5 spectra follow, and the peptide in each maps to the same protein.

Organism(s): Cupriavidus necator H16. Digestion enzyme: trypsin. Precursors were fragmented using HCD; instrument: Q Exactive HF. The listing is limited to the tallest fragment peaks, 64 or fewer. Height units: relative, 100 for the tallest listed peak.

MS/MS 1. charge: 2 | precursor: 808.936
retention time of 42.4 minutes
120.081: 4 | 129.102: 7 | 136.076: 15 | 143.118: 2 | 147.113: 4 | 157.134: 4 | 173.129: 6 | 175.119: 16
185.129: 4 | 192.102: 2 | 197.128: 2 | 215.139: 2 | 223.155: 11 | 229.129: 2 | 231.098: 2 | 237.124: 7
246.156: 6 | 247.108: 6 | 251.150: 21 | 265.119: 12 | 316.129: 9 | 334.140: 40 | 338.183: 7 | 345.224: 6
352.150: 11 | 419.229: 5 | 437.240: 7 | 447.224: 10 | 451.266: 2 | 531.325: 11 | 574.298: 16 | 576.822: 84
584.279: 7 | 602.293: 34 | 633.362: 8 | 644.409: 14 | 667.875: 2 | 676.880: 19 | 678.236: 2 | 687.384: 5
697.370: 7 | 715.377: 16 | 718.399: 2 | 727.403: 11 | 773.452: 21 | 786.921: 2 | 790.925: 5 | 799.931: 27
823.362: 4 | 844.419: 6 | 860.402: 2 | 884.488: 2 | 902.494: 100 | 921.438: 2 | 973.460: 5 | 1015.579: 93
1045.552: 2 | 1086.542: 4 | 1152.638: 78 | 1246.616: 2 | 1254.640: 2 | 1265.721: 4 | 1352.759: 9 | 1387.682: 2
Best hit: YTSIHIEELSVVAR 99%
Fragment matches:
136.076	imm(Y)
175.119	y_1
223.155	int IH-CO
229.129	y_2-NH3
237.124	a_2
246.156	y_2
247.108	b_2-H2O
251.150	int IH
265.119	b_2
334.140	b_3-H2O
338.183	int SIH
345.224	y_3
352.150	b_3
447.224	b_4-H2O
451.266	int SIHI
531.325	y_5
574.298	a_5
576.822	y_10(2+)
584.279	b_5-H2O
602.293	b_5
633.362	y_11(2+)
644.409	y_6
667.875	y_12-H2O(2+)
676.880	y_12(2+)
687.384	a_6
697.370	b_6-H2O
715.377	b_6
718.399	y_13-H2O(2+)
727.403	y_13(2+)
773.452	y_7
799.931	p-H2O(2+)
844.419	b_7
884.488	y_8-H2O
902.494	y_8
973.460	b_8
1015.579	y_9
1086.542	b_9
1152.638	y_10
1254.640	b_11-H2O
1265.721	y_11
1352.759	y_12

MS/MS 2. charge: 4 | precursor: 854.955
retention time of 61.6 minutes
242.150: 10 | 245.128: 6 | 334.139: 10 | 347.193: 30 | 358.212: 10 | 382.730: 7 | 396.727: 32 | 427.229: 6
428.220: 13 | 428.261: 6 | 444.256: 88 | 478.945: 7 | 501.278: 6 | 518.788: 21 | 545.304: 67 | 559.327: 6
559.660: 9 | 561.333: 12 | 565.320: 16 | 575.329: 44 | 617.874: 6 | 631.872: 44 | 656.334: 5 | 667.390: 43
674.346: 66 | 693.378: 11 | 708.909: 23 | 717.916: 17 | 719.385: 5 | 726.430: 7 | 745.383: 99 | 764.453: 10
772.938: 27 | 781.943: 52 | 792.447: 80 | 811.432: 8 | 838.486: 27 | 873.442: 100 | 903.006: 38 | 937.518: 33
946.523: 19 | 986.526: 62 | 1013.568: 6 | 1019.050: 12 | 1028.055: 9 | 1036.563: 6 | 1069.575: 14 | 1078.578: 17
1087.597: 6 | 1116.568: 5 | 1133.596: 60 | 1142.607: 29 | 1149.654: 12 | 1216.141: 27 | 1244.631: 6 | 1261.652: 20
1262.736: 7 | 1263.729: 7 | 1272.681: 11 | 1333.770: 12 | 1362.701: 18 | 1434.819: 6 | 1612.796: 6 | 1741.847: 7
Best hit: RATVHQVPFLLATQIESYTQFLQAETPTAR 99%
Fragment matches:
242.150	int QI
245.128	int PF
347.193	b_6(2+)
358.212	int PFL
396.727	b_7(2+)
427.229	y_4-NH3
428.220	y_8-H2O(2+)
428.261	b_4
444.256	y_4
478.945	b_13(3+)
518.788	b_9(2+)
545.304	y_5
559.327	b_15(3+)
559.660	b_15(3+)+i
565.320	b_5
575.329	b_10(2+)
631.872	b_11(2+)
656.334	y_6-H2O
667.390	b_12(2+)
674.346	y_6
693.378	b_6
708.909	b_13-H2O(2+)
717.916	b_13(2+)
719.385	b_19(3+)
745.383	y_7
764.453	a_7
772.938	b_14-H2O(2+)
781.943	b_14(2+)
792.447	b_7
838.486	b_15(2+)
873.442	y_8
903.006	b_16(2+)
937.518	b_17-H2O(2+)
946.523	b_17(2+)
986.526	y_9
1019.050	b_18-H2O(2+)
1028.055	b_18(2+)
1036.563	b_9
1069.575	b_19-H2O(2+)
1078.578	b_19(2+)
1116.568	y_10-NH3
1133.596	y_10
1142.607	b_20(2+)
1149.654	b_10
1216.141	b_21(2+)
1244.631	y_11-NH3
1261.652	y_11
1262.736	b_11
1263.729	b_11+i
1272.681	b_22(2+)
1333.770	b_12
1362.701	y_12
1434.819	b_13
1612.796	y_14
1741.847	y_15

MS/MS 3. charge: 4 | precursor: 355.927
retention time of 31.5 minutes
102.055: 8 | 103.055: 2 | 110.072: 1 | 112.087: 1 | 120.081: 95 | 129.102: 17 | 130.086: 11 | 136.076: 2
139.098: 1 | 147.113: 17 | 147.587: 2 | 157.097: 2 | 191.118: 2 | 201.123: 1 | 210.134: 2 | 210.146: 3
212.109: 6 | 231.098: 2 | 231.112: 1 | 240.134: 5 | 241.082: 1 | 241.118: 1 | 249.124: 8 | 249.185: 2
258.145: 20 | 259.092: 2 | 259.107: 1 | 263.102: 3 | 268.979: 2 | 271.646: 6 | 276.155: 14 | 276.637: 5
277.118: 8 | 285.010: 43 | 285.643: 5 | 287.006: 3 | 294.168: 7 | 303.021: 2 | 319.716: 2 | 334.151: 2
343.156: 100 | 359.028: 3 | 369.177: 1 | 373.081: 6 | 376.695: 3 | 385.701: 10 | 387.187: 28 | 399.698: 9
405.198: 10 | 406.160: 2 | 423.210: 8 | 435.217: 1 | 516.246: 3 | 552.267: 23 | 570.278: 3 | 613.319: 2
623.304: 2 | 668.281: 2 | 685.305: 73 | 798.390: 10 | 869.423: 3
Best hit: RHEFDLAFEEK 99%
Fragment matches:
102.055	imm(E)
110.072	imm(H)
112.087	imm(R-NH3)
120.081	imm(F)
129.102	y_1-H2O
130.086	y_1-NH3
147.113	y_1
147.587	b_2(2+)
212.109	b_3(2+)
231.098	int EE-CO
241.082	int EE-H2O
249.124	int EF-CO
258.145	y_2-H2O
259.092	int EE
259.107	int EF-H2O
263.102	int FD
276.155	y_2
276.637	y_4(2+)
277.118	int EF
285.643	b_4(2+)
294.168	b_2
334.151	b_5-H2O(2+)
343.156	b_5(2+)
387.187	y_3-H2O
399.698	b_6(2+)
405.198	y_3
406.160	int FEE
423.210	b_3
435.217	b_7(2+)
552.267	y_4
570.278	b_4
623.304	y_5
668.281	b_5-NH3
685.305	b_5
798.390	b_6
869.423	b_7

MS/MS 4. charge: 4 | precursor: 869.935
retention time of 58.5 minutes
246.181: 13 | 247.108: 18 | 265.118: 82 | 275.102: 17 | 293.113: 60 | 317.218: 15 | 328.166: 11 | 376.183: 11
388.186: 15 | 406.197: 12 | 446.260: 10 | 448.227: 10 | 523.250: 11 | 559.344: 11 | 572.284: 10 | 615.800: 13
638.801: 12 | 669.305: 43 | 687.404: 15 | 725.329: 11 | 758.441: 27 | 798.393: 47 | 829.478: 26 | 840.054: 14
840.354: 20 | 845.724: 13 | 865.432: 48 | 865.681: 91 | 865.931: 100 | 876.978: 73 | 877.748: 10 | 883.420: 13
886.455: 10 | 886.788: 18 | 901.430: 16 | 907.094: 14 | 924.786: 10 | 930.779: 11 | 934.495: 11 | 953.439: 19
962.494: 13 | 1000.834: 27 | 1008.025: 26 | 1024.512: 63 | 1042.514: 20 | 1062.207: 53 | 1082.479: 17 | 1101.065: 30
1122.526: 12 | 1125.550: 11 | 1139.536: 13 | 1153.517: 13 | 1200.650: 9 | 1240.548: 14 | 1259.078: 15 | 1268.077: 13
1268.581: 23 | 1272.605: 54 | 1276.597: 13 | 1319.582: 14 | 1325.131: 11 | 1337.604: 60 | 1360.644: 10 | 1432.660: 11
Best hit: EYLADIDRYHWFDIRPADEELAAQLEAVK 99%
Fragment matches:
246.181	y_2
265.118	a_2
275.102	b_2-H2O
293.113	b_2
317.218	y_3
376.183	int FDI
388.186	b_3-H2O
406.197	b_3
446.260	y_4
559.344	y_5
638.801	b_10(2+)
687.404	y_6
758.441	y_7
829.478	y_8
845.724	b_20(3+)
865.432	p-H2O(4+)
865.681	p-NH3(4+)
865.931	p-NH3(4+)+i
876.978	y_16(2+)
883.420	b_21(3+)
886.455	y_22(3+)
886.788	y_22(3+)+i
907.094	b_22(3+)
930.779	b_23(3+)
934.495	y_17(2+)
962.494	y_24(3+)
1000.834	y_25(3+)
1008.025	y_18(2+)
1024.512	y_26(3+)
1062.207	y_27(3+)
1101.065	y_19(2+)
1139.536	b_9
1200.650	y_11
1259.078	b_20-H2O(2+)
1268.077	b_20(2+)
1268.581	b_20(2+)+i
1276.597	b_10

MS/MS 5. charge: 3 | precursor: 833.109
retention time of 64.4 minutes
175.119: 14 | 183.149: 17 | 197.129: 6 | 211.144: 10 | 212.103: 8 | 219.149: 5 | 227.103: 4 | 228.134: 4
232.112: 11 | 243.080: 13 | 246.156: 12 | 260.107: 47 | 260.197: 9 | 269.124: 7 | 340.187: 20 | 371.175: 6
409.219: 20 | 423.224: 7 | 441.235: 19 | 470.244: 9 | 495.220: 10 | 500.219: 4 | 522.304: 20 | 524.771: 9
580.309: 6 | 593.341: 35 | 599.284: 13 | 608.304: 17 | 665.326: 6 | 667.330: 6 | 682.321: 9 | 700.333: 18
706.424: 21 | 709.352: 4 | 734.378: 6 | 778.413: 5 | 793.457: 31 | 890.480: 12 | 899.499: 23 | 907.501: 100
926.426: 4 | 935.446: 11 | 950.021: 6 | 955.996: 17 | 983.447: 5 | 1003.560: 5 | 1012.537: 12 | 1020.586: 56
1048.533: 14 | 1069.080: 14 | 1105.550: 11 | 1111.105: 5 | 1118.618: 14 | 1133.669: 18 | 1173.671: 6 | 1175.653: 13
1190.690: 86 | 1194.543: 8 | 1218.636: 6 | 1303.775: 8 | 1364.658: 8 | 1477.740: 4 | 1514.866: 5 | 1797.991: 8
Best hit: VC[Carbamidomethyl]PIETPEGPNIGLINSLALYAR 99%
Fragment matches:
175.119	y_1
183.149	int PI-CO
211.144	int PI
212.103	int PN
227.103	int PE
228.134	int NI
232.112	a_2
246.156	y_2
260.107	b_2
269.124	int GPN
340.187	int PIE
371.175	int C[Carbamidomethyl]PI
409.219	y_3
441.235	int PIET
470.244	b_4
495.220	int PEGPN
500.219	int C[Carbamidomethyl]PIE
522.304	y_4
593.341	y_5
599.284	b_5
608.304	int PEGPNI
667.330	int PIETPE
682.321	b_6-H2O
700.333	b_6
706.424	y_6
793.457	y_7
890.480	y_8-NH3
899.499	y_17(2+)
907.501	y_8
926.426	b_8
950.021	y_18(2+)
983.447	b_9
1003.560	y_9-NH3
1020.586	y_9
1111.105	y_21-NH3(2+)
1133.669	y_10
1173.671	y_11-NH3
1190.690	y_11
1194.543	b_11
1303.775	y_12
1364.658	b_13
1477.740	b_14
1514.866	y_14
1797.991	y_17

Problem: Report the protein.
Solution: DNA-directed RNA polymerase subunit beta (rpoB, Q0K606).

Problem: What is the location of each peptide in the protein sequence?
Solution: RATVHQVPFLLATQIESYTQFLQAETPTAR (18-47), VCPIETPEGPNIGLINSLALYAR (562-584), YTSIHIEELSVVAR (834-847), EYLADIDRYHWFDIRPADEELAAQLEAVK (1006-1034), RHEFDLAFEEK (1041-1051).

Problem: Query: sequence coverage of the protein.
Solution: 107 of 1368 amino acid residues (8%).